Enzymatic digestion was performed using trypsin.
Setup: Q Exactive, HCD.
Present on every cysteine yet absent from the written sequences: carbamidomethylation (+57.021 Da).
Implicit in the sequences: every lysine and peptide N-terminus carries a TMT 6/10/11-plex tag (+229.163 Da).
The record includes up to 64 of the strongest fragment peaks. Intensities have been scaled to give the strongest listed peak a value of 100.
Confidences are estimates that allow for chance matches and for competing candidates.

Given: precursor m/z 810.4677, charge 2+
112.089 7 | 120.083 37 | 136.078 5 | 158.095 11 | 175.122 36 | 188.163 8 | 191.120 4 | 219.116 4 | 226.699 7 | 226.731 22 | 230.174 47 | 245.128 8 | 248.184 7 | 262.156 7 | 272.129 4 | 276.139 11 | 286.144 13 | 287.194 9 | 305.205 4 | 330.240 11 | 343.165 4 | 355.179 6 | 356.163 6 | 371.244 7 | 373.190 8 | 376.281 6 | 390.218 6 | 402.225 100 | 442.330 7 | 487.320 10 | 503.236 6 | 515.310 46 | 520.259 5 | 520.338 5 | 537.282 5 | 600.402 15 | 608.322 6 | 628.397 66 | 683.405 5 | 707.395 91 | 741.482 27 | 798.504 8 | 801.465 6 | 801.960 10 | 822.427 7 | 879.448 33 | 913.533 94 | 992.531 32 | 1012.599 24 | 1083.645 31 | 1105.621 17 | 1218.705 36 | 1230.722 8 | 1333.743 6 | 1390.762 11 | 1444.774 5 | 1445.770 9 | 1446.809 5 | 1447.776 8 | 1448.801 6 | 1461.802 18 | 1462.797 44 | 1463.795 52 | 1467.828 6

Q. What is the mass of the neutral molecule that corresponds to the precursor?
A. 1618.921 Da, i.e. (m/z − 1.00728) × 2.

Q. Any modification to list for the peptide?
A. No modifications to list.

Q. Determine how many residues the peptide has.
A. A total of 13 residues.

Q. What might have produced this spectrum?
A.
- GDLLLGDVAFQSR, confident

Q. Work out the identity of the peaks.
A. 402.225 = b2; 913.533 = b7; 707.395 = y6; 628.397 = b4; 230.174 = whole tag; 515.310 = b3; 120.083 = imm. F; 1218.705 = y11; 175.122 = y1; 879.448 = y8; 992.531 = y9; 1083.645 = b9; 741.482 = b5; 1012.599 = b8; 1105.621 = y10; 600.402 = a4; 286.144 = internal LGD; 158.095 = y1-NH3; 276.139 = internal FQ; 487.320 = a3; 801.960 = parent-NH3 2+; 287.194 = b1; 373.190 = y3-NH3; 798.504 = b6; 245.128 = y2-NH3; 1230.722 = b10; 822.427 = y7; 112.089 = imm. R-NH3; 262.156 = y2; 608.322 = y5; 390.218 = y3; 801.465 = parent-H2O 2+; 1333.743 = y12; 537.282 = y4; 520.259 = y4-NH3; 219.116 = internal AF; 272.129 = internal GDV; 191.120 = internal AF-CO; 343.165 = internal GDVA

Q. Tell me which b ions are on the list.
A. b1, b2, b3, b4, b5, b6, b7, b8, b9 and b10.

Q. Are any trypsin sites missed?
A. No, none.

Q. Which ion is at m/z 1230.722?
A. The peak at m/z 1230.722 comes from b10, that is, the first 10 residues (GDLLLGDVAF), charge 1+.